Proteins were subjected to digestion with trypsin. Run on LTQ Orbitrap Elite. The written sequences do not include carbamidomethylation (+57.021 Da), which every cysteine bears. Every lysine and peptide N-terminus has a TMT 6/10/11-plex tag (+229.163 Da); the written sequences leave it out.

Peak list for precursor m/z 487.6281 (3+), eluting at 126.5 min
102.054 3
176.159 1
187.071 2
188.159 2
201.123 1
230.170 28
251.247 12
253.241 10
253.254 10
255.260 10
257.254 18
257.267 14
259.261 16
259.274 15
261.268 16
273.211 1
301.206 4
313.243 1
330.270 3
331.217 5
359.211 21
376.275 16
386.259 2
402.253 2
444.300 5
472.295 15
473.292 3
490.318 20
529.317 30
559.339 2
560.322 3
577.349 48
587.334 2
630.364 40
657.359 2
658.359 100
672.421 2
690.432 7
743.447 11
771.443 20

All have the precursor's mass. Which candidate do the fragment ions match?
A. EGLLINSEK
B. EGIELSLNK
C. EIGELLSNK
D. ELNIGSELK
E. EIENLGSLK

C, which is EIGELLSNK. Matches (b and y ions) = 3 for A, 7 for B, 9 for C, 3 for D and 3 for E.

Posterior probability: 0.99
Peak labels:
ion	m/z
b4	658.359
y3	577.349
a4	630.364
b3	529.317
tag ion	230.170
b1	359.211
b5	771.443
y2	490.318
y1	376.275
b2	472.295
a5	743.447
y4	690.432
a1	331.217
a2	444.300
immonium E	102.054
y3-NH3	560.322
y2-NH3	473.292
internal GE	187.071
y4-H2O	672.421
y3-H2O	559.339
internal LS	201.123